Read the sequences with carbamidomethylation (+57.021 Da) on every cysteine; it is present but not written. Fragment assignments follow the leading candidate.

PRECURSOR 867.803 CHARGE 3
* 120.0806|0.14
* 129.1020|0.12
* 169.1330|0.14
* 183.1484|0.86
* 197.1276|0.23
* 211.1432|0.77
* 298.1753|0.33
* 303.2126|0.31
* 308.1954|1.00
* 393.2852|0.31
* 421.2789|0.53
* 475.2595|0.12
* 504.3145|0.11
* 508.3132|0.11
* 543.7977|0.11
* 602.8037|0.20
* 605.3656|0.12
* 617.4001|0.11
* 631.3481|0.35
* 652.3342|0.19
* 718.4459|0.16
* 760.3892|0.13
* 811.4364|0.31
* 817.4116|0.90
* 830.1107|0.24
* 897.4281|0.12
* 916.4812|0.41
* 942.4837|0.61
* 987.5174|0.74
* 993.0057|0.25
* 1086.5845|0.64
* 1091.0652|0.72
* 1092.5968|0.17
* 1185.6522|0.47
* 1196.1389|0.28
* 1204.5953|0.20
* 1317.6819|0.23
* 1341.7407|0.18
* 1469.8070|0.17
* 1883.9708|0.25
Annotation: 129.1020 = y_1-H2O | 169.1330 = int. PV-CO | 183.1484 = a_2 | 197.1276 = int. PV | 211.1432 = b_2 | 298.1753 = int. PVT | 303.2126 = y_2 | 308.1954 = b_3 | 393.2852 = a_4 | 421.2789 = b_4 | 475.2595 = y_4 | 504.3145 = int. PPLPV | 508.3132 = int. PLPVT | 543.7977 = y_11(2+) | 605.3656 = int. PPLPVT | 617.4001 = b_6 | 631.3481 = y_6 | 718.4459 = b_7 | 760.3892 = y_7 | 817.4116 = y_8 | 830.1107 = y_26(3+) | 916.4812 = y_9 | 942.4837 = y_20(2+) | 987.5174 = y_10 | 993.0057 = y_21(2+) | 1086.5845 = y_11 | 1091.0652 = y_23(2+) | 1185.6522 = y_12 | 1196.1389 = y_25(2+) | 1317.6819 = b_14 | 1341.7407 = y_14 | 1469.8070 = y_16 | 1883.9708 = y_20
Possible identities:
- LPPLPVTPGMEGAGVVVAVGEGVGDRK, probability 99%
Molecular formula: C115H193N31O35S | Matched intensity: 90% | Backbone bonds with an ion: 18 of 26 | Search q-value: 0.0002 | From protein: Synaptic vesicle membrane protein VAT-1 homolog (Vat1, Q62465) | Precursor neutral mass: 2600.387 Da

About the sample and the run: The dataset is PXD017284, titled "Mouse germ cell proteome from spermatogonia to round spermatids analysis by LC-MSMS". The sample analysed here came from Mus musculus. Sample details: material: male germ cells; fraction: fraction 4. The proteins underwent trypsin digestion. Measured on Q Exactive HF (HCD).